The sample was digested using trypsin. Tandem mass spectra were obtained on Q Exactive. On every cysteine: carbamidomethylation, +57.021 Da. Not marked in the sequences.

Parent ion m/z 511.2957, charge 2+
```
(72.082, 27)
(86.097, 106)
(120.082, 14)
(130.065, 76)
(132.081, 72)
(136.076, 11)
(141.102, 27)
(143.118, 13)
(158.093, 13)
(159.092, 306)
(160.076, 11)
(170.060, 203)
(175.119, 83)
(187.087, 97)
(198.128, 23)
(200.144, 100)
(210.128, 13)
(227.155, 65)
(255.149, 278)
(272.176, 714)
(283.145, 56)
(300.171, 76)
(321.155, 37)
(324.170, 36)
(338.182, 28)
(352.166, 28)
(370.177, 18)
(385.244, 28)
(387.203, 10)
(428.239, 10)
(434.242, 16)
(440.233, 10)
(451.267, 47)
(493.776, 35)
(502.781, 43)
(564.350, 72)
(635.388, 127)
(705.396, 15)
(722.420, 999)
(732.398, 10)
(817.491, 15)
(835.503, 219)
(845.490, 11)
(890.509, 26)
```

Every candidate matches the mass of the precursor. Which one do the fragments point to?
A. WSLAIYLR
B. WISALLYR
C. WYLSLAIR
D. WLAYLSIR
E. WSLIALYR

B, sequence WISALLYR.

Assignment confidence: 0.99
What each peak is:
- 86.10: imm(L/I)
- 136.08: imm(Y)
- 158.09: y1-NH3
- 159.09: imm(W)
- 175.12: y1
- 272.18: a2
- 300.17: b2
- 321.16: y2-NH3
- 338.18: y2
- 385.24: ISAL internal
- 387.20: b3
- 434.24: y3-NH3
- 440.23: b4-H2O
- 451.27: y3
- 502.78: precursor-NH3^2+
- 564.35: y4
- 635.39: y5
- 705.40: y6-NH3
- 722.42: y6
- 817.49: y7-H2O
- 835.50: y7